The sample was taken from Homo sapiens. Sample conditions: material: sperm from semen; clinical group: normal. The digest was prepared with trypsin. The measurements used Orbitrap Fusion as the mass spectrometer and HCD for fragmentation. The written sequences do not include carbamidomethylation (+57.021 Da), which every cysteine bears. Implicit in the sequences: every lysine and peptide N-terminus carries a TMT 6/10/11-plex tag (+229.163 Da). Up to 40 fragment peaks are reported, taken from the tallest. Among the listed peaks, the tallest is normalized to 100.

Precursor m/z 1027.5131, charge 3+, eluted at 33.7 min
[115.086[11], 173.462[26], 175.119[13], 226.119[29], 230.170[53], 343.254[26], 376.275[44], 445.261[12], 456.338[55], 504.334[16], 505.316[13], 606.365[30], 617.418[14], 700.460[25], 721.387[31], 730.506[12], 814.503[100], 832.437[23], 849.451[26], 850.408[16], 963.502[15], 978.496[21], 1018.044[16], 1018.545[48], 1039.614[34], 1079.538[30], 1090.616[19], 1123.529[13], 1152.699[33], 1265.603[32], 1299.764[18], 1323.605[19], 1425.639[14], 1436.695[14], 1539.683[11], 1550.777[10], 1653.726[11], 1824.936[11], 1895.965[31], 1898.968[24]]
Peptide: LLPFNPQLFQNNCGETEQDTEK
Match probability: 0.90
Runners-up: none in contention
Mods: only the fixed ones
Monoisotopic mass: 3079.5326 Da
Precursor mass error: -4.9 ppm
Bond coverage: 18 of 21
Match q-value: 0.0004
Source protein: Endonuclease domain-containing 1 protein (ENDOD1, O94919)
Protein positions: 257-278
Taxon: Homo sapiens
Assignments: 814.503 [b5], 456.338 [b2], 230.170 [tag ion], 376.275 [y1], 1039.614 [b7], 1152.699 [b8], 1265.603 [y9], 721.387 [y4], 1079.538 [y7], 606.365 [y3], 226.119 [int(PQ)], 849.451 [y5], 343.254 [b1], 700.460 [b4], 978.496 [y6], 1299.764 [b9], 1425.639 [y10], 505.316 [y2], 1653.726 [y12], 1539.683 [y11]